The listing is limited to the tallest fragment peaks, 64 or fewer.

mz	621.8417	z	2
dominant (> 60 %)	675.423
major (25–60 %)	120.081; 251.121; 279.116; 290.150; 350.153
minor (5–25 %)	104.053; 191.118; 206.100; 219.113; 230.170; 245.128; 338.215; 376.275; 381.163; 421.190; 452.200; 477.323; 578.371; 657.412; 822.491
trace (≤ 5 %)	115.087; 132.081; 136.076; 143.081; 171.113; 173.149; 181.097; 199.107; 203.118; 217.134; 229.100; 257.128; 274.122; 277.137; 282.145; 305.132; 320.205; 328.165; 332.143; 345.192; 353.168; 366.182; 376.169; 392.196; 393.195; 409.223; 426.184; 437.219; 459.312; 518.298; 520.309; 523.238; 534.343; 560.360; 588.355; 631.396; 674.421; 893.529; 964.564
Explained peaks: y1 +K[TMT6plex] = 376.275; y2 +T = 477.323; y3 +T = 578.371; y4 +P = 675.423; y4^2 = 338.215; y5 +F = 822.491; y6 +A = 893.529; y7 +A = 964.564; b2 +MF = 279.116; b3 +A = 350.153; b4 +A = 421.190; y2-H2O = 459.312; y3-H2O = 560.360; y4-H2O = 657.412; b3-H2O = 332.143; a2 = 251.121; a4 = 393.195; internal-AA-CO = 115.087; internal-AA = 143.081; internal-PT-CO = 171.113; internal-PT-H2O = 181.097; internal-FA-CO = 191.118; internal-PT = 199.107; internal-FP-CO = 217.134; internal-FA = 219.113; internal-FP = 245.128; internal-FAA = 290.150; internal-FAAF = 437.219; immonium M = 104.053; immonium F = 120.081; whole tag = 230.170
Proposed sequence: MFAAFPTTK[TMT6plex]
Conf.: very high
Theoretical neutral mass: 1241.6681 Da; Precursor mass error: +0.6 ppm; Explained intensity: 85%; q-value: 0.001; Precursor neutral mass: 1241.669 Da; Order not fixed by the main ion series: M1-F2

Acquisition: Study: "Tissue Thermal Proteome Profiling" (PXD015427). Species of origin: Rattus norvegicus. Heated tissue or blood lysates processed with modified SP3, trypsin digestion, TMT10 labelling; shotgun LC-MS/MS on Q Exactive and Orbitrap Fusion Lumos. Digestion of the proteins employed trypsin. Fragmentation method: HCD.